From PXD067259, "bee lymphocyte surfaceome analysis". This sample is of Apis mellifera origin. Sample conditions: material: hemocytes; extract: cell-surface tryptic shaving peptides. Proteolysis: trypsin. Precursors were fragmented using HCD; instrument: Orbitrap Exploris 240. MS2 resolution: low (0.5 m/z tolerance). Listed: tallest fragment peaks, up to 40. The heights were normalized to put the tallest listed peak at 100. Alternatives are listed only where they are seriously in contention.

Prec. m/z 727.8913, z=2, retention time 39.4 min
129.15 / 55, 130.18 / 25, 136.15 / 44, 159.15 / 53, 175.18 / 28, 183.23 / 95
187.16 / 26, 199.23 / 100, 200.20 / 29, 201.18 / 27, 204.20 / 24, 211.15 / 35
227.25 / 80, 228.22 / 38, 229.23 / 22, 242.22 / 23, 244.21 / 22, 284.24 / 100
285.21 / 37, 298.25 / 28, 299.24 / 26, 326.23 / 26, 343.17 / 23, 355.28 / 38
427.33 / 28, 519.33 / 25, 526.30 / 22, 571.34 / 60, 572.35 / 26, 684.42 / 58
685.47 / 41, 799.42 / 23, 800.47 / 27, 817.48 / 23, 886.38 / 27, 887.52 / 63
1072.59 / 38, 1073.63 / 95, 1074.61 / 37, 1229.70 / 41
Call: LLGVWSDIGGGGPAR
Confidence: firm, 99%
Modifications: none | Matched intensity: 41% | Backbone bonds with an ion: 9 of 14 | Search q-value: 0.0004 | From protein: Protein transport protein Sec61 subunit alpha (LOC725571, A0A7M7GU49) | Location: 320-334 | Taxon: Apis mellifera | Residues whose order the peaks leave open: P13-A14
Marked peaks: 175.18 -> y1; 343.17 -> y3; 571.34 -> y7; 684.42 -> y8; 799.42 -> y9; 886.38 -> y10; 1072.59 -> y11; 227.25 -> b2; 284.24 -> b3; 326.23 -> y3-NH3; 199.23 -> a2; 355.28 -> a4; 159.15 -> imm(W); 572.35 -> y7 M+1